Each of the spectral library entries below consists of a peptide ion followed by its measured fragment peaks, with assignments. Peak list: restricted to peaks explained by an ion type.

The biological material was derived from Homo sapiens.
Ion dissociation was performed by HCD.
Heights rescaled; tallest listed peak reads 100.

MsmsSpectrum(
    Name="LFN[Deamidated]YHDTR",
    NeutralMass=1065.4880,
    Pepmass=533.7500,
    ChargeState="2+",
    peaks={
    110.072: (15, "H immonium"),
    120.081: (84, "F immonium"),
    136.076: (17, "Y immonium"),
    175.119: (18, "y1"),
    217.082: (5, "int. DT"),
    233.165: (47, "a2"),
    253.093: (4, "int. HD"),
    261.161: (14, "b2"),
    264.631: (12, "y4++"),
    276.168: (100, "y2"),
    346.162: (13, "y5++"),
    376.188: (12, "b3"),
    391.196: (17, "y3"),
    403.677: (16, "y6++"),
    416.157: (4, "int. N[Deamidated]YH"),
    477.212: (21, "y7++"),
    528.255: (31, "y4"),
    691.317: (37, "y5"),
    791.339: (10, "b6"),
    806.346: (67, "y6"),
    953.414: (19, "y7")
}
)
Match probability: 90%

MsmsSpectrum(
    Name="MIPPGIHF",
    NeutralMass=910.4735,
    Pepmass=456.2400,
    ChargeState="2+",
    peaks={
    110.071: (15, "H immonium"),
    120.080: (7, "F immonium"),
    166.086: (6, "y1"),
    217.136: (96, "a2"),
    245.130: (7, "b2"),
    285.654: (7, "y5++"),
    303.143: (26, "y2"),
    334.180: (71, "y6++"),
    365.217: (16, "int. IPPG"),
    405.221: (21, "int. PGIH"),
    416.229: (3, "y3"),
    473.251: (6, "y4"),
    502.273: (24, "int. PPGIH"),
    570.300: (66, "y5"),
    667.352: (100, "y6")
}
)
Match probability: 99%

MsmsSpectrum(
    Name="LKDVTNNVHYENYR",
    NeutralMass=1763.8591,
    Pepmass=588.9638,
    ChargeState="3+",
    peaks={
    110.072: (27, "H immonium"),
    136.076: (21, "Y immonium"),
    175.119: (19, "y1"),
    242.187: (10, "b2"),
    265.118: (23, "int. YE-CO"),
    293.114: (47, "int. YE"),
    441.202: (16, "y6++"),
    502.275: (54, "b9-H2O++"),
    581.269: (15, "y4"),
    655.298: (51, "y10++"),
    704.837: (16, "y11++"),
    744.331: (82, "y5"),
    762.346: (79, "y12++"),
    881.392: (100, "y6"),
    980.461: (16, "y7")
}
)
Match probability: 99%

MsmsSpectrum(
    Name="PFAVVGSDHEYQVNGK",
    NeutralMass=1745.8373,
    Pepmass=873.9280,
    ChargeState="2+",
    peaks={
    120.081: (4, "F immonium"),
    147.113: (5, "y1"),
    204.135: (6, "y2"),
    217.135: (45, "a2"),
    245.129: (46, "b2"),
    316.167: (100, "b3"),
    318.178: (30, "y3"),
    387.241: (14, "a4"),
    415.236: (63, "b4"),
    417.247: (7, "y4"),
    514.303: (28, "b5"),
    708.367: (7, "y6"),
    974.478: (12, "y8"),
    1233.549: (47, "y11"),
    1332.625: (33, "y12")
}
)
Match probability: 99%

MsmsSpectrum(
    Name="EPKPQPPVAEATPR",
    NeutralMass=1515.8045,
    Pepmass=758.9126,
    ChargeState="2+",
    peaks={
    175.120: (14, "y1"),
    209.093: (2, "b2-H2O"),
    226.119: (11, "int. PQ"),
    226.155: (6, "int. PK"),
    272.172: (2, "y2"),
    337.189: (6, "b3-H2O"),
    355.197: (3, "b3"),
    444.257: (7, "y4"),
    451.266: (2, "int. PKPQ"),
    469.261: (18, "y9++"),
    562.299: (7, "b5-H2O"),
    573.300: (3, "y5"),
    581.818: (9, "y11++"),
    645.865: (27, "y12++"),
    694.389: (11, "y13++"),
    749.908: (100, "prec-H2O++"),
    840.462: (4, "y8"),
    937.512: (64, "y9"),
    1065.572: (3, "y10"),
    1162.626: (50, "y11")
}
)
Match probability: 99%

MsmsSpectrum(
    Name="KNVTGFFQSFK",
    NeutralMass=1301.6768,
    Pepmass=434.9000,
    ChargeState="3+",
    peaks={
    120.081: (100, "F immonium"),
    129.102: (9, "y1-H2O"),
    130.086: (5, "y1-NH3"),
    147.113: (10, "y1"),
    186.124: (1, "int. NV-CO"),
    198.088: (2, "int. QS-H2O"),
    207.113: (4, "int. SF-CO"),
    213.129: (3, "b4-H2O++"),
    214.119: (1, "int. NV"),
    216.098: (1, "int. QS"),
    226.118: (2, "b2-NH3"),
    235.108: (1, "int. SF"),
    243.145: (3, "b2"),
    246.133: (2, "y4-H2O++"),
    276.135: (6, "int. FQ"),
    276.171: (1, "y2-H2O"),
    294.181: (8, "y2"),
    320.159: (2, "y5-NH3++"),
    324.203: (2, "b3-H2O"),
    325.184: (2, "b3-NH3"),
    328.673: (4, "y5++"),
    342.213: (5, "b3"),
    345.154: (4, "int. FQS-H2O"),
    363.165: (5, "int. FQS"),
    381.213: (19, "y3"),
    425.252: (2, "b4-H2O"),
    443.261: (1, "b4"),
    472.287: (1, "a5"),
    482.273: (5, "b5-H2O"),
    483.257: (4, "b5-NH3"),
    491.261: (10, "y4-H2O"),
    492.245: (19, "y4-NH3"),
    500.282: (22, "b5"),
    509.271: (15, "y4"),
    619.356: (3, "a6"),
    629.338: (3, "b6-H2O"),
    630.326: (4, "b6-NH3"),
    638.335: (1, "y5-H2O"),
    639.319: (1, "y5-NH3"),
    647.350: (21, "b6"),
    656.340: (26, "y5"),
    794.417: (2, "b7"),
    803.410: (2, "y6"),
    860.431: (3, "y7")
}
)
Match probability: 99%